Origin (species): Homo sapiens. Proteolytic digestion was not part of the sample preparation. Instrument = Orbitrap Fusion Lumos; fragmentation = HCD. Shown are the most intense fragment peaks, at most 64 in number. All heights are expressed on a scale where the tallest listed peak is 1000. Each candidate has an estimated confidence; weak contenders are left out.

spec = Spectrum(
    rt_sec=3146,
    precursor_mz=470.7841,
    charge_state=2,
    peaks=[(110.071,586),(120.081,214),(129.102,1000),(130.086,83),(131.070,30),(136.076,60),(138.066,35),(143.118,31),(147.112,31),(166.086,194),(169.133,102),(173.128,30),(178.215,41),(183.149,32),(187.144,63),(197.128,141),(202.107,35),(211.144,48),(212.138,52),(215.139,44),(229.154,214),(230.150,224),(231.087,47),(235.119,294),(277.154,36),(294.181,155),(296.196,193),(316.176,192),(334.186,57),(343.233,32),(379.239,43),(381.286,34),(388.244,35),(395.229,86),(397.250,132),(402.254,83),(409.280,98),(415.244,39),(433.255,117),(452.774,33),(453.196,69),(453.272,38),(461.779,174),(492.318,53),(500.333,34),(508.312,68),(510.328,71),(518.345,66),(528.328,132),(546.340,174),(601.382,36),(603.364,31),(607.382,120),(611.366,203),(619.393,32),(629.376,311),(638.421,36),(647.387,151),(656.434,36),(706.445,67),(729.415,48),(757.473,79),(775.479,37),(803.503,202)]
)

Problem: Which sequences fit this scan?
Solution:
1. HPVVLTKF, probability 99%

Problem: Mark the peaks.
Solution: 110.071 H immonium | 629.376 b6-H2O | 235.119 b2 | 230.150 internal TK | 120.081 F immonium | 803.503 y7 | 166.086 y1 | 296.196 internal PVV | 316.176 b3-H2O | 546.340 b5 | 461.779 precursor-H2O++ | 294.181 y2 | 647.387 b6 | 197.128 internal PV | 528.328 b5-H2O | 607.382 y5 | 433.255 b4 | 169.133 internal PV-CO | 409.280 internal PVVL | 395.229 y3 | 402.254 y7++ | 757.473 b7-H2O | 510.328 internal PVVLT | 508.312 y4 | 706.445 y6 | 518.345 a5 | 187.144 internal LT-CO | 334.186 b3 | 212.138 internal TK-H2O | 215.139 internal LT | 379.239 b7-H2O++ | 415.244 b4-H2O | 775.479 b7 | 638.421 internal PVVLTK | 277.154 y2-NH3 | 388.244 b7++ | 343.233 internal LTK | 619.393 a6

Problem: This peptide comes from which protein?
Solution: Carbamoyl-phosphate synthase [ammonia], mitochondrial (CPS1, P31327), residues 1162 to 1169.

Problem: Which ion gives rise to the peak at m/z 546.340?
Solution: Identity of m/z 546.340: b5 - the first 5 residues (HPVVL), charge 1+.